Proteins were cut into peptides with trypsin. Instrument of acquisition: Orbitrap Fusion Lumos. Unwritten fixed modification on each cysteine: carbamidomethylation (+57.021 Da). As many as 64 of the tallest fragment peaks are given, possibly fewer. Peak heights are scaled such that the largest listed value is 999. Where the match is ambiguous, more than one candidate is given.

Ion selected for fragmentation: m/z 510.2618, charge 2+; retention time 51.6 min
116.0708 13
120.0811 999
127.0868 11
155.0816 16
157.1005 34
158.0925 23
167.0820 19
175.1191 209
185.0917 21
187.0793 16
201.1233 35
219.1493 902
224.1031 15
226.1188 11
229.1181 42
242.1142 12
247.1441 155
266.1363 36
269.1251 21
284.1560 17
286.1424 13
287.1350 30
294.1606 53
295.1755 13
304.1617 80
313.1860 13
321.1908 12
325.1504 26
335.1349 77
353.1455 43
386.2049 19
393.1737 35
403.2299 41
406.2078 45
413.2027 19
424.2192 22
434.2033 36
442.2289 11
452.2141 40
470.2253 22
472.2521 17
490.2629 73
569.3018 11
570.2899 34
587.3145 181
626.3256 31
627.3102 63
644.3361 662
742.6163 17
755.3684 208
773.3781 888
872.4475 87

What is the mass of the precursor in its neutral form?
The neutral mass is 1018.509 Da, from (m/z − 1.00728) × 2.

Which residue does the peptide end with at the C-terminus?
Arginine [R].

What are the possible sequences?
FVEGPSVER
Match probability: 0.99

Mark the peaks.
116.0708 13 none
120.0811 999 imm(F)
127.0868 11 GP-CO internal
155.0816 16 GP internal
157.1005 34 none
158.0925 23 y1-NH3
167.0820 19 PS-H2O internal
175.1191 209 y1
185.0917 21 PS internal
187.0793 16 none
201.1233 35 VE-CO internal
219.1493 902 a2
224.1031 15 GPS-H2O internal
226.1188 11 none
229.1181 42 VE internal
242.1142 12 GPS internal
247.1441 155 b2
266.1363 36 none
269.1251 21 none
284.1560 17 none
286.1424 13 VEG internal
287.1350 30 y2-NH3
294.1606 53 y5 2+
295.1755 13 none
304.1617 80 y2
313.1860 13 none
321.1908 12 none
325.1504 26 none
335.1349 77 none
353.1455 43 none
386.2049 19 y3-NH3
393.1737 35 none
403.2299 41 y3
406.2078 45 none
413.2027 19 PSVE internal
424.2192 22 none
434.2033 36 none
442.2289 11 none
452.2141 40 none
470.2253 22 none
472.2521 17 y4-H2O
490.2629 73 y4
569.3018 11 y5-H2O
570.2899 34 y5-NH3
587.3145 181 y5
626.3256 31 y6-H2O
627.3102 63 y6-NH3
644.3361 662 y6
742.6163 17 none
755.3684 208 y7-H2O
773.3781 888 y7
872.4475 87 y8

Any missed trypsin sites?
The peptide contains none.

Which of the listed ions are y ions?
y1, y2, y3, y4, y5, y6, y7 and y8.

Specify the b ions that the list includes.
b2.